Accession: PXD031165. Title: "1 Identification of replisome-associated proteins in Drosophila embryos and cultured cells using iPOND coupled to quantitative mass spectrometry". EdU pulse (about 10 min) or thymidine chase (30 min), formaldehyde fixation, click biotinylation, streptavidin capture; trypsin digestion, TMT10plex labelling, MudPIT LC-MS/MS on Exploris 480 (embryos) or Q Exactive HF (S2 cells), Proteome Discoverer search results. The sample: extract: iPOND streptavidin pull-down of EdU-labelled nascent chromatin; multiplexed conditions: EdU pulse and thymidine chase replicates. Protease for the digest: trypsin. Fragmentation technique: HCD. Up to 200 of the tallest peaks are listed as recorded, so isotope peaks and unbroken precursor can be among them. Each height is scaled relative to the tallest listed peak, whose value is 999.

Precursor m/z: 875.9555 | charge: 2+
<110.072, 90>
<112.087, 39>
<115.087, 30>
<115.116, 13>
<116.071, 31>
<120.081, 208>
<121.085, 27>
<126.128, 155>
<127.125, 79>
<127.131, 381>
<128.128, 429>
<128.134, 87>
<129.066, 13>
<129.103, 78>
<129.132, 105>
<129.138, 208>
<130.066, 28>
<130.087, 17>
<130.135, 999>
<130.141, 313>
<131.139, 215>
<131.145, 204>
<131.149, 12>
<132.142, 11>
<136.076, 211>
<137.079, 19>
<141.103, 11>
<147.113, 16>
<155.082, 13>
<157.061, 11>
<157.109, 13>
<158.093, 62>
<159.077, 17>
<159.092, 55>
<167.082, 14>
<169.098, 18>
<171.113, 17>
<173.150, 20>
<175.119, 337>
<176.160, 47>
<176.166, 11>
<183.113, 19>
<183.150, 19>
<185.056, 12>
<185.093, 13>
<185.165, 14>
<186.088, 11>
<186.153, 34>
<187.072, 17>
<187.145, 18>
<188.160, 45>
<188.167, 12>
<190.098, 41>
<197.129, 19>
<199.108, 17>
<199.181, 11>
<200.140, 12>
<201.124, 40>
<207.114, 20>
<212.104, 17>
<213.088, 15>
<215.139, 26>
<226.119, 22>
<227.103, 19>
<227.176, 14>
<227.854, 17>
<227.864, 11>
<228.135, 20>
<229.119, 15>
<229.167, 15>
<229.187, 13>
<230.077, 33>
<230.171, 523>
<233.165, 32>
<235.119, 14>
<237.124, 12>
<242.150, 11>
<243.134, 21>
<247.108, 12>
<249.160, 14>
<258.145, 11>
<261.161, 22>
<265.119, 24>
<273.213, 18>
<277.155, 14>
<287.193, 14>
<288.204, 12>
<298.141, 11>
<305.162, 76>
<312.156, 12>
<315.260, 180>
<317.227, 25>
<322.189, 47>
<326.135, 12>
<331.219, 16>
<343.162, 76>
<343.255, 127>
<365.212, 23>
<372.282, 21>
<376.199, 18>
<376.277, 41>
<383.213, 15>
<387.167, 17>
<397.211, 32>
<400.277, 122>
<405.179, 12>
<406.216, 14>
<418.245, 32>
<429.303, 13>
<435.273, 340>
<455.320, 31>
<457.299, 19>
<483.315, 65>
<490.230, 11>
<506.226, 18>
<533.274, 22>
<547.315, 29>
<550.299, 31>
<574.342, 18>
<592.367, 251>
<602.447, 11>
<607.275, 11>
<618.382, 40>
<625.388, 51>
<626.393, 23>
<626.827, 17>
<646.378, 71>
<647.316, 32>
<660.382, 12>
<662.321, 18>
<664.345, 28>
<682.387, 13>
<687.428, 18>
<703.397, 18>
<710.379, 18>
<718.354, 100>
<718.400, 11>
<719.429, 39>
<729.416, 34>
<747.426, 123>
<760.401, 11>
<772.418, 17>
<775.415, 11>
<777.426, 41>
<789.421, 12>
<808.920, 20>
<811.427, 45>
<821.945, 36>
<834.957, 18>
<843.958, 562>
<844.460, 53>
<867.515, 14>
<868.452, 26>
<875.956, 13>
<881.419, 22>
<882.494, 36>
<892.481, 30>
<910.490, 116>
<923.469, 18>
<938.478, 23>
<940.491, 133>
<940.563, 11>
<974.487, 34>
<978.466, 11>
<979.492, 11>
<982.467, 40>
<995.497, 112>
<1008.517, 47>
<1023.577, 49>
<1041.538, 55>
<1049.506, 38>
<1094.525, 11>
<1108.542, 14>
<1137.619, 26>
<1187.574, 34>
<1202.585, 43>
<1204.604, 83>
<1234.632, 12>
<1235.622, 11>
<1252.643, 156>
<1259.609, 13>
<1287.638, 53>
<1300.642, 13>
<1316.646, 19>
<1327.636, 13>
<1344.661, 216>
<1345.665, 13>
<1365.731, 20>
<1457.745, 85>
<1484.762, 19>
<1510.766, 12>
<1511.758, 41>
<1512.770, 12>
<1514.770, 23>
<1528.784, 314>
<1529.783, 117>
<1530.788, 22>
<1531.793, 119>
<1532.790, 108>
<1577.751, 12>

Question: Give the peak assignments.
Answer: 175.119 (y1) | 322.189 (y2) | 435.273 (y3) | 550.299 (y4) | 664.345 (y5) | 777.426 (y6) | 940.491 (y7) | 1041.538 (y8) | 1204.604 (y9) | 343.255 (b1) | 400.277 (b2) | 547.315 (b3) | 710.379 (b4) | 811.427 (b5) | 974.487 (b6) | 1316.646 (b9) | 157.109 (y1-H2O) | 158.093 (y1-NH3) | 305.162 (y2-NH3) | 418.245 (y3-NH3) | 533.274 (y4-NH3) | 647.316 (y5-NH3) | 760.401 (y6-NH3) | 923.469 (y7-NH3) | 1187.574 (y9-NH3) | 1287.638 (y10-CH4SO) | 1344.661 (y11-CH4SO) | 483.315 (b3-CH4SO) | 646.378 (b4-CH4SO) | 747.426 (b5-CH4SO) | 910.490 (b6-CH4SO) | 1023.577 (b7-CH4SO) | 1137.619 (b8-CH4SO) | 1252.643 (b9-CH4SO) | 1365.731 (b10-CH4SO) | 315.260 (a1) | 372.282 (a2) | 843.958 (precursor-CH4SO++) | 875.956 (precursor++) | 343.162 (LND internal) | 490.230 (NDLF internal) | 506.226 (YLND internal) | 112.087 (imm(R-NH3)) | 120.081 (imm(F)) | 136.076 (imm(Y)) | 230.171 (cleaved tag) | 126.128 (reporter ion) | 127.125 (reporter ion) | 127.131 (reporter ion) | 128.128 (reporter ion) | 128.134 (reporter ion) | 129.132 (reporter ion) | 129.138 (reporter ion) | 130.135 (reporter ion) | 130.141 (reporter ion) | 131.139 (reporter ion) | 131.145 (reporter ion) | 131.149 (reporter ion) | 121.085 (imm(F) 13C) | 132.142 (reporter ion 13C) | 137.079 (imm(Y) 13C) | 844.460 (precursor-CH4SO++ 13C) | 1345.665 (y11-CH4SO 13C)

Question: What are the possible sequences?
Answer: [TMT6plex]-LGM[Oxidation]YTYLNDLFR [very high]

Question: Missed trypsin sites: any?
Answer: It has none.

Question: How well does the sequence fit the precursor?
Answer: A theoretical m/z of 875.9554 puts the error at +0.1 ppm.

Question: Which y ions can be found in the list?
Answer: y1, y2, y3, y4, y5, y6, y7, y8 and y9.

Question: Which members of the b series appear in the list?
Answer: b1, b2, b3, b4, b5, b6 and b9.